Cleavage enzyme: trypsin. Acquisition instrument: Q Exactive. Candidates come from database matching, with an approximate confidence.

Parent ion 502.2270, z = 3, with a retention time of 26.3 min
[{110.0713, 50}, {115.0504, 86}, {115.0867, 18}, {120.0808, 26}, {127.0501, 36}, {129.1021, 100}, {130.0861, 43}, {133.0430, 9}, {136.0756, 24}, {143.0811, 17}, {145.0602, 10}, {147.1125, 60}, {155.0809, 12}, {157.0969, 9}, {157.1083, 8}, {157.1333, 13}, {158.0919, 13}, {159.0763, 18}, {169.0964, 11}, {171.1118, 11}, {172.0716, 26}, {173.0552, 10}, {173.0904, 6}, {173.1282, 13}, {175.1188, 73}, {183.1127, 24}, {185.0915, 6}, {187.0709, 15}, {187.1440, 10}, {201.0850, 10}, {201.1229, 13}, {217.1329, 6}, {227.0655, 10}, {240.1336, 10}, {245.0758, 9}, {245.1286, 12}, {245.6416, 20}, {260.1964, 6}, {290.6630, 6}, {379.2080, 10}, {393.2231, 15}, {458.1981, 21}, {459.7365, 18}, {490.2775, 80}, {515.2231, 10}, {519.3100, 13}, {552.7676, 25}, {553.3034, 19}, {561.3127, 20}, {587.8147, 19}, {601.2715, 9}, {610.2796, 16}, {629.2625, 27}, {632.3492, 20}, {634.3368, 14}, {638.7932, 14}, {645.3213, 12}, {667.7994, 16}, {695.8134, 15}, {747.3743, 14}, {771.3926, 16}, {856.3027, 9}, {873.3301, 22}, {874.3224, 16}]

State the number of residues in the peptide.
14 residues in total.

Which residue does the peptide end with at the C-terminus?
R, that is, arginine.

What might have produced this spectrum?
RGEDGNEDAAPFAR
Est. probability: 90%
Could also be: none found

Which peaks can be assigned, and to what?
120.0808: F immonium
157.1083: y(1)-H2O
158.0919: y(1)-NH3
175.1188: y(1)
240.1336: int. AAP
245.6416: y(4)^2
393.2231: y(3)
458.1981: b(4)
490.2775: y(4)
515.2231: b(5)
561.3127: y(5)
601.2715: a(6)
629.2625: b(6)
632.3492: y(6)
747.3743: y(7)
856.3027: b(8)-NH3
873.3301: b(8)

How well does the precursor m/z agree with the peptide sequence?
The calculated m/z equals 502.2307; accordingly, the error equals -7.3 ppm.

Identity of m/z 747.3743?
m/z: 747.3743 | Ion: y(7) | Description: the last 7 residues (DAAPFAR), charge 1+

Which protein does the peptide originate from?
Uncharacterized protein (PANT1444_LOCUS1369, A0A7S0HCE2), residues 126 to 139; the same sequence is also encoded elsewhere (other genes: 1).

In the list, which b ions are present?
b4, b5, b6 and b8.